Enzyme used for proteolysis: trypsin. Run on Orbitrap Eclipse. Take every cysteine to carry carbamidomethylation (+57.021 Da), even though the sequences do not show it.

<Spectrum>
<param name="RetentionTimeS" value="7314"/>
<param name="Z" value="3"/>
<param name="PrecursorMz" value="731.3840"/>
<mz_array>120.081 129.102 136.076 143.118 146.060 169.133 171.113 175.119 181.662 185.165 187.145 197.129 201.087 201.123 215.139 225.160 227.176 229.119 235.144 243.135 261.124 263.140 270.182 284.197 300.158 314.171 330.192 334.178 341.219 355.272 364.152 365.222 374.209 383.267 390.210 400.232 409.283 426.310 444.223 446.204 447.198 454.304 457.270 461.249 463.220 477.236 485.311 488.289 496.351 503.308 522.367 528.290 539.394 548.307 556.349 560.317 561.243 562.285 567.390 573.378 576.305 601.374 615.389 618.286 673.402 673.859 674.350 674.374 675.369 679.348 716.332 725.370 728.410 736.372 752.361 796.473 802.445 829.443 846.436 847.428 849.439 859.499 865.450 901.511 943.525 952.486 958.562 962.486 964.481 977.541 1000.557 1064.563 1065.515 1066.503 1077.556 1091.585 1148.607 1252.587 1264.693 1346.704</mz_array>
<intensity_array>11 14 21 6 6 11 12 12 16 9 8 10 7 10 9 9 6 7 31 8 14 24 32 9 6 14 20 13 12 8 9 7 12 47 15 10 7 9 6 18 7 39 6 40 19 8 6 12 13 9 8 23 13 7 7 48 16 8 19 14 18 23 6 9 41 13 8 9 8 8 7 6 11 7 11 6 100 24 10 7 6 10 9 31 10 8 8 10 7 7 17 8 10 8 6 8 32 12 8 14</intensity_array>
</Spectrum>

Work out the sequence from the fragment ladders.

The precursor ion (m/z 731.3840, charge 3+) has a neutral mass of 2191.130 Da.

Stepping through the y ions from the C-terminus, beginning from water plus a proton (19.018):
y1 175.119: +156.101 = R
y3 390.210: +215.091 = perhaps N + T, or Q + S (order unknown)
y4 461.249: +71.039 = A
y5 560.317: +99.068 = V
y6 673.402: +113.085 = L/I
y7 802.445: +129.043 = E
y8 901.511: +99.066 = V
y9 1091.585: +190.074 = W(+3.99)
y10 1148.607: +57.022 = G
y12 1346.704: +198.097 = perhaps P + T (order unknown)
MH+ - last y ion: 845.43 = residues not identified by this step

Beginning at a proton (1.007), read the b ions from the N-terminus:
b2 263.140: +262.133 = perhaps V + Y (order unknown)
b3 334.178: +71.038 = A
b4 463.220: +129.042 = E
b5 576.305: +113.085 = L/I
b6 675.369: +99.064 = V
b8 846.436: +171.067 = perhaps G + N (order unknown)

Reading, N- to C-terminus: <262.133>AELV<171.067><198.097>GW[+3.9949]VELVA<215.091>R (unresolved stretches are given as masses). L is written for L/I.

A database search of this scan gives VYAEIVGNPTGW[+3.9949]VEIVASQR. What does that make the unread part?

262.133: VY, 262.132 by calculation
171.067: GN, 171.064 by calculation
198.097: PT, 198.100 by calculation
215.091: SQ, 215.091 by calculation
The whole peptide comes to 2191.127 Da, against 2191.130 measured.

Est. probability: 90%
Ions assigned: 136.076 (Y immonium), 175.119 (y1), 235.144 (a2), 263.140 (b2), 270.182 (internal IVG), 284.197 (internal IVA), 314.171 (internal AEI), 334.178 (b3), 364.152 (internal YAE), 390.210 (y3), 444.223 (y4-NH3), 446.204 (internal PTGW[+3.9949]), 461.249 (y4), 463.220 (b4), 477.236 (internal YAEI), 548.307 (a5), 560.317 (y5), 576.305 (b5), 673.402 (y6), 673.859 (y12²⁺), 675.369 (b6), 802.445 (y7), 846.436 (b8), 901.511 (y8), 1091.585 (y9), 1148.607 (y10), 1346.704 (y12)